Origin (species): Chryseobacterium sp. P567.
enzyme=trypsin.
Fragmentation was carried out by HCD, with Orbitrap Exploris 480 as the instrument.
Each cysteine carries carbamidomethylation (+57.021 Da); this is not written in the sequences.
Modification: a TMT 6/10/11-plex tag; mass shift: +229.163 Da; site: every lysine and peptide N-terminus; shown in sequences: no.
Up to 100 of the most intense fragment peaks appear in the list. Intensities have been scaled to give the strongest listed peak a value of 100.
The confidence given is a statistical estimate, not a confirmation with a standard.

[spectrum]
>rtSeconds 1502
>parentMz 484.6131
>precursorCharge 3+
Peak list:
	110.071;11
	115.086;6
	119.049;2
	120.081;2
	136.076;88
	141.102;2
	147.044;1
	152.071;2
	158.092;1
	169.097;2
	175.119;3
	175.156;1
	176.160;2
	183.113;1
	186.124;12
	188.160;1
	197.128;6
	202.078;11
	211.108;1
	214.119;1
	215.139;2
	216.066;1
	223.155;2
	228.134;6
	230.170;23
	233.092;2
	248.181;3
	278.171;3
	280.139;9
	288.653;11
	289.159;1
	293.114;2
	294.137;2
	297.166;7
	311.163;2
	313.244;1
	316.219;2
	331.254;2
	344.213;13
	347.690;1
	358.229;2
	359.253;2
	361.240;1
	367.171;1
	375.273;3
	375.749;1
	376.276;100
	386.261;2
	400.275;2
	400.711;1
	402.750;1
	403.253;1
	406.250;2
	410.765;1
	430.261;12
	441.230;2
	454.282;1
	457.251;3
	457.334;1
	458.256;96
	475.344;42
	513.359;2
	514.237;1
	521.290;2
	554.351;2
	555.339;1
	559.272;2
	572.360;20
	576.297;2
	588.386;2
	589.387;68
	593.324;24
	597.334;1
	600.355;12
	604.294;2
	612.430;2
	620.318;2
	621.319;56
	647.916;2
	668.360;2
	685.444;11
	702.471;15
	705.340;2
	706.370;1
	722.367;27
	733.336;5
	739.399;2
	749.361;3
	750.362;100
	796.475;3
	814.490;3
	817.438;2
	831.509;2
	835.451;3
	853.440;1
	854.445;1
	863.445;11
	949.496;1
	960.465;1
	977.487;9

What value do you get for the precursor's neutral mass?
1450.817 Da, from (m/z − 1.00728) × 3.

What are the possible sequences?
  NNYEINVK: 99%

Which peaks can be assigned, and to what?
y1	376.276
y2	475.344
y3	589.387
y4	702.471
y5	831.509
b1	344.213
b2	458.256
b3	621.319
b4	750.362
b5	863.445
b6	977.487
y1-17	359.253
y2-18	457.334
y3-17	572.360
y4-17	685.444
y5-17	814.490
b2-17	441.230
b3-17	604.294
b4-17	733.336
b6-17	960.465
a1	316.219
a2	430.261
a3	593.324
a4	722.367
a5	835.451
a6	949.496
int. NV-28	186.124
int. NV	214.119
int. IN	228.134
int. YE	293.114
imm(Y)	136.076
whole tag	230.170

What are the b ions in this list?
b1, b2, b3, b4, b5 and b6.

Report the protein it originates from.
Outer membrane protein assembly factor BamA (AOB46_09045, A0A0N0ZVZ9, Chryseobacterium indologenes), residues 280 to 287 (shared; other genes: 3).

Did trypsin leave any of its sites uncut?
No missed cleavages.

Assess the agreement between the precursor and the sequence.
Calculated m/z: 484.6135; error: -0.8 ppm.